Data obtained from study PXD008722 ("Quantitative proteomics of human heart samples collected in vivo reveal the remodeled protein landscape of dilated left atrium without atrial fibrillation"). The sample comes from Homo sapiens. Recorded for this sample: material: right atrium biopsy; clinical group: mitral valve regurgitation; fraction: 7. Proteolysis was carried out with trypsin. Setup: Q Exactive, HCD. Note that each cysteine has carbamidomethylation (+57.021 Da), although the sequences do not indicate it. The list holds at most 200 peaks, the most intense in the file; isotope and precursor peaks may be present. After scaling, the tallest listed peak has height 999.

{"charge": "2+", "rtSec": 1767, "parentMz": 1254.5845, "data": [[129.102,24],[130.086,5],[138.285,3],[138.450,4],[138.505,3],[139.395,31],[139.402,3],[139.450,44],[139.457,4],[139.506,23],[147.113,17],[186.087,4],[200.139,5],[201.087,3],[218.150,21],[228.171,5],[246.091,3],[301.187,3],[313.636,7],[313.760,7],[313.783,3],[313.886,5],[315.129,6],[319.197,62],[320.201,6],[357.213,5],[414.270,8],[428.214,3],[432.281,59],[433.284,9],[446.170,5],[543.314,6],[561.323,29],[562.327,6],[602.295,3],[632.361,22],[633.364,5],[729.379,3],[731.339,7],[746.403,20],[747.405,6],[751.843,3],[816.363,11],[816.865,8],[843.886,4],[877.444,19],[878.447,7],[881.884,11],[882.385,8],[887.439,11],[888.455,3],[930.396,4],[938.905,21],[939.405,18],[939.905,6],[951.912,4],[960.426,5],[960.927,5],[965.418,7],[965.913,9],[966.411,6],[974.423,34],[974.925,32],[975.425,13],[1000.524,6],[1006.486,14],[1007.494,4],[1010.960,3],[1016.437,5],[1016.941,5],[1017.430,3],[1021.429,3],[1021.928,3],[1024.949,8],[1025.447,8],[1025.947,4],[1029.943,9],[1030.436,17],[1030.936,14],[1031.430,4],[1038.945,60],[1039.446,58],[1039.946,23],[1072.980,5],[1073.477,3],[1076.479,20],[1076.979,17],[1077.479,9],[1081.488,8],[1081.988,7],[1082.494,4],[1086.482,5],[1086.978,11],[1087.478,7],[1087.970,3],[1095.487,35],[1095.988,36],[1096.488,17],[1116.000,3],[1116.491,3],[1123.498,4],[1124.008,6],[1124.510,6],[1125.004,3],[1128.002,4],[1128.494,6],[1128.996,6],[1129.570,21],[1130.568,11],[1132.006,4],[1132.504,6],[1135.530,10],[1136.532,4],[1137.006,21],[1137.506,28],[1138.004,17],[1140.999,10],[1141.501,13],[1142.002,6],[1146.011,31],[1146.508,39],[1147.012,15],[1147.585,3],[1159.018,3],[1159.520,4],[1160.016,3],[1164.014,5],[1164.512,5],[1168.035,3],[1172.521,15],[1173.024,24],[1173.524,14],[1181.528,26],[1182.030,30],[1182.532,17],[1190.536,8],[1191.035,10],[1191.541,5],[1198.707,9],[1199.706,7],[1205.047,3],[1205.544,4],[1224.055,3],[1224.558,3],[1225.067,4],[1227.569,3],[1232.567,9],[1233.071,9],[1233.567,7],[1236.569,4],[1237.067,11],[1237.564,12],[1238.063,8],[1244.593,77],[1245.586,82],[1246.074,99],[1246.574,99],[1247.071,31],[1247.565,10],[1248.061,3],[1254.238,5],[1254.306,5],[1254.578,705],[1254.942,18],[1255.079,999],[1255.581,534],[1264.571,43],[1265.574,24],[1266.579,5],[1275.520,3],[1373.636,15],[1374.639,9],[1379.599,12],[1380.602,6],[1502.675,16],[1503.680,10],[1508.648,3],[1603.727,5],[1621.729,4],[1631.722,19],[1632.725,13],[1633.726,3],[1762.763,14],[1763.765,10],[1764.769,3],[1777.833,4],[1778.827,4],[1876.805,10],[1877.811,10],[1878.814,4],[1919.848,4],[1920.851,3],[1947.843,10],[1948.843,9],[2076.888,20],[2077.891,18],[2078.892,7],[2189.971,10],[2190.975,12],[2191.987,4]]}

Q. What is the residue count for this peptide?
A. Length: 21 residues.

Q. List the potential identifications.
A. VKEMNERLEDEEEMNAELTAK, 0.99

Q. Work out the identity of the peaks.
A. 129.10 = y1-H2O, 130.09 = y1-NH3, 147.11 = y1, 186.09 = internal NA, 200.14 = y2-H2O, 201.09 = internal AE, 218.15 = y2, 228.17 = b2, 246.09 = internal MN, 301.19 = y3-H2O, 315.13 = internal NAE, 319.20 = y3, 320.20 = y3 M+1, 357.21 = b3, 414.27 = y4-H2O, 428.21 = internal NAEL, 432.28 = y4, 433.28 = y4 M+1, 446.17 = internal EMNA, 543.31 = y5-H2O, 561.32 = y5, 562.33 = y5 M+1, 602.30 = b5, 632.36 = y6, 633.36 = y6 M+1, 729.38 = y7-NH3, 731.34 = b6, 746.40 = y7, 747.41 = y7 M+1, 751.84 = b12^2+, 816.36 = b13^2+, 816.87 = b13^2+ M+1, 877.44 = y8, 878.45 = y8 M+1, 881.88 = b14^2+, 882.39 = b14^2+ M+1, 887.44 = b7, 930.40 = b15-NH3^2+, 938.91 = b15^2+, 939.41 = b15^2+ M+1, 939.91 = b15^2+ M+2, 965.42 = b16-H2O^2+, 965.91 = b16-H2O^2+ M+1, 966.41 = b16-H2O^2+ M+2, 974.42 = b16^2+, 974.93 = b16^2+ M+1, 975.43 = b16^2+ M+2, 1000.52 = b8, 1006.49 = y9, 1007.49 = y9 M+1, 1010.96 = y17^2+, 1029.94 = b17-H2O^2+, 1030.44 = b17-NH3^2+, 1030.94 = b17-NH3^2+ M+1, 1031.43 = b17-NH3^2+ M+2, 1038.95 = b17^2+, 1039.45 = b17^2+ M+1, 1039.95 = b17^2+ M+2, 1076.48 = y18^2+, 1076.98 = y18^2+ M+1, 1077.48 = y18^2+ M+2, 1086.48 = b18-H2O^2+, 1086.98 = b18-NH3^2+, 1087.48 = b18-NH3^2+ M+1, 1087.97 = b18-NH3^2+ M+2, 1095.49 = b18^2+, 1095.99 = b18^2+ M+1, 1096.49 = b18^2+ M+2, 1129.57 = b9, 1130.57 = b9 M+1, 1135.53 = y10, 1136.53 = y10 M+1, 1137.01 = b19-H2O^2+, 1137.51 = b19-H2O^2+ M+1, 1138.00 = b19-H2O^2+ M+2, 1141.00 = y19^2+, 1141.50 = y19^2+ M+1, 1142.00 = y19^2+ M+2, 1146.01 = b19^2+, 1146.51 = b19^2+ M+1, 1147.01 = b19^2+ M+2, 1172.52 = b20-H2O^2+, 1173.02 = b20-NH3^2+, 1173.52 = b20-NH3^2+ M+1, 1181.53 = b20^2+, 1182.03 = b20^2+ M+1, 1182.53 = b20^2+ M+2, 1205.05 = y20^2+, 1205.54 = y20^2+ M+1, 1227.57 = b10-NH3, 1244.59 = b10, 1245.59 = precursor-H2O^2+, 1254.58 = precursor^2+, 1255.08 = precursor^2+ M+1, 1255.58 = precursor^2+ M+2, 1264.57 = y11, 1265.57 = y11 M+1, 1266.58 = y11 M+2, 1373.64 = b11, 1374.64 = b11 M+1, 1379.60 = y12, 1380.60 = y12 M+1, 1502.68 = b12, 1503.68 = b12 M+1, 1508.65 = y13, 1603.73 = y14-H2O, 1621.73 = y14, 1631.72 = b13, 1632.73 = b13 M+1, 1633.73 = b13 M+2, 1762.76 = b14, 1763.77 = b14 M+1, 1764.77 = b14 M+2, 1777.83 = y15, 1778.83 = y15 M+1, 1876.81 = b15, 1877.81 = b15 M+1, 1878.81 = b15 M+2, 1919.85 = a16, 1920.85 = a16 M+1, 1947.84 = b16, 1948.84 = b16 M+1, 2076.89 = b17, 2077.89 = b17 M+1, 2078.89 = b17 M+2, 2189.97 = b18, 2190.98 = b18 M+1, 2191.99 = b18 M+2

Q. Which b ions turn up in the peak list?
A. b2, b3, b5, b6, b7, b8, b9, b10, b11, b12, b13, b14, b15, b16, b17, b18, b19 and b20.